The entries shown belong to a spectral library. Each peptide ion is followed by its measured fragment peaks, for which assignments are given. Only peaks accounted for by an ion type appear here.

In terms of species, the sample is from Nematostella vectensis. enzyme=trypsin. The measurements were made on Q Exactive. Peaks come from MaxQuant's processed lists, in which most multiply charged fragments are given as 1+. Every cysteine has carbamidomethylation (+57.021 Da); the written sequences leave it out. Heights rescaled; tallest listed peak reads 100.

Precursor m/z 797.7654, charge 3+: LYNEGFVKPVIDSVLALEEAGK
#1 {169.13, 10%} internal PV-CO
#2 {185.13, 8%} internal LA
#3 {197.13, 14%} internal PV
#4 {204.13, 10%} y2
#5 {215.14, 5%} internal LE-CO
#6 {226.08, 6%} internal NE-H2O
#7 {228.17, 7%} internal VK
#8 {243.13, 5%} internal LE
#9 {244.09, 19%} internal NE
#10 {249.16, 63%} a2
#11 {275.17, 23%} y3
#12 {277.15, 31%} b2
#13 {278.12, 9%} internal YN
#14 {301.11, 13%} internal NEG
#15 {310.21, 5%} internal PVI
#16 {334.14, 5%} internal EGF
#17 {386.20, 5%} y4-H2O
#18 {391.20, 14%} b3
#19 {404.21, 25%} y4
#20 {425.24, 19%} internal PVID
#21 {438.31, 7%} internal KPVI
#22 {443.21, 8%} internal ALEE
#23 {448.18, 10%} internal NEGF
#24 {492.25, 6%} a4
#25 {515.25, 8%} y5-H2O
#26 {520.24, 9%} b4
#27 {533.25, 25%} y5
#28 {646.34, 55%} y6
#29 {707.30, 5%} b6-NH3
#30 {717.38, 98%} y7
#31 {806.37, 9%} b7-NH3
#32 {823.40, 10%} b7
#33 {830.46, 100%} y8
#34 {929.53, 15%} y9
#35 {936.53, 18%} y18++
#36 {951.50, 7%} b8
#37 {1016.56, 14%} y10
#38 {1049.55, 6%} y20-NH3++
#39 {1131.59, 34%} y11
#40 {1139.61, 5%} y21++
#41 {1147.61, 14%} b10
#42 {1244.67, 8%} y12
#43 {1440.80, 31%} y14
#44 {1444.75, 17%} b13-H2O
#45 {1568.90, 22%} y15
#46 {2001.09, 10%} y19
#47 {2115.13, 48%} y20
#48 {2278.19, 10%} y21
Confidence: 99%

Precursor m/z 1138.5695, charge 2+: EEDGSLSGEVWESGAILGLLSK
#1 {159.09, 5%} immonium W
#2 {201.12, 4%} internal SL
#3 {234.14, 15%} y2
#4 {241.08, 6%} b2-H2O
#5 {259.09, 9%} b2
#6 {274.10, 3%} internal SGE
#7 {347.23, 23%} y3
#8 {356.11, 5%} b3-H2O
#9 {373.17, 5%} internal DGSL
#10 {413.13, 8%} b4-H2O
#11 {460.31, 7%} y4
#12 {500.16, 18%} b5-H2O
#13 {517.33, 37%} y5
#14 {518.17, 5%} b5
#15 {603.26, 2%} a6
#16 {613.24, 13%} b6-H2O
#17 {630.42, 34%} y6
#18 {631.25, 5%} b6
#19 {700.27, 10%} b7-H2O
#20 {718.29, 2%} b7
#21 {743.50, 14%} y7
#22 {757.29, 3%} b8-H2O
#23 {814.54, 4%} y8
#24 {871.56, 19%} y9
#25 {886.34, 15%} b9-H2O
#26 {904.36, 7%} b9
#27 {958.59, 27%} y10
#28 {985.41, 12%} b10-H2O
#29 {1003.43, 7%} b10
#30 {1087.64, 37%} y11
#31 {1255.70, 4%} y12-H2O
#32 {1273.72, 100%} y12
#33 {1372.78, 48%} y13
#34 {1501.82, 7%} y14
#35 {1558.85, 49%} y15
#36 {1645.88, 65%} y16
#37 {1758.95, 10%} y17
Confidence: 99%